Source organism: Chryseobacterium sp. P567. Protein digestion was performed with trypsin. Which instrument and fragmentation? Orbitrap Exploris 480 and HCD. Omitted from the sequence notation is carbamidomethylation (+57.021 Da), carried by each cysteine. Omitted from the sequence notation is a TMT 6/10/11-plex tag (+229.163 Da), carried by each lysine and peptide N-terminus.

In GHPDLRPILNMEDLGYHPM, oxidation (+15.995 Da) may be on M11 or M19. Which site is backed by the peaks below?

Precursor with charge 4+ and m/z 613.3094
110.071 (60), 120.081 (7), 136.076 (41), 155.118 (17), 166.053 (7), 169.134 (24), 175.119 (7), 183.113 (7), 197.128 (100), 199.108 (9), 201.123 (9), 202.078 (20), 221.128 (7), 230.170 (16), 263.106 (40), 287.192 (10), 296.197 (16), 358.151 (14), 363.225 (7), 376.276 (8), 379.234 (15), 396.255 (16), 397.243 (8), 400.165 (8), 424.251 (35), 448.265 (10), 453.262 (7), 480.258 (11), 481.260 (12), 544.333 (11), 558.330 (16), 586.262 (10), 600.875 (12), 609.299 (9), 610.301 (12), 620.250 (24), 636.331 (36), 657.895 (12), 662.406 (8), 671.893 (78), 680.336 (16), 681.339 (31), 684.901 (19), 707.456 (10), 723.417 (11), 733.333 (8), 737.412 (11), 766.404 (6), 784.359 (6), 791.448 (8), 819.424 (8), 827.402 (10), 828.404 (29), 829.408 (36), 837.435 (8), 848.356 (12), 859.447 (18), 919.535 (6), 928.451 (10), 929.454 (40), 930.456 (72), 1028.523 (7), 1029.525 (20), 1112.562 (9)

GHPDLRPILNMEDLGYHPM(+15.99), modified at M19. y2 at 263.106, y5 at 620.250 and b13^2 at 859.447 will fit M19 but will not fit M11.

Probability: 0.99
Peak annotations:
m/z 671.893: b10^2
m/z 110.071: H immonium
m/z 136.076: Y immonium
m/z 263.106: y2
m/z 636.331: b4
m/z 424.251: b2
m/z 620.250: y5
m/z 859.447: b13^2
m/z 230.170: intact tag
m/z 396.255: a2
m/z 558.330: b8^2
m/z 358.151: internal GYH
m/z 848.356: y7
m/z 737.412: b11^2
m/z 287.192: b1
m/z 448.265: b10^3
m/z 199.108: y2-64
m/z 400.165: y3
m/z 733.333: y6
m/z 453.262: b6^2
m/z 166.053: y1
m/z 784.359: y7-64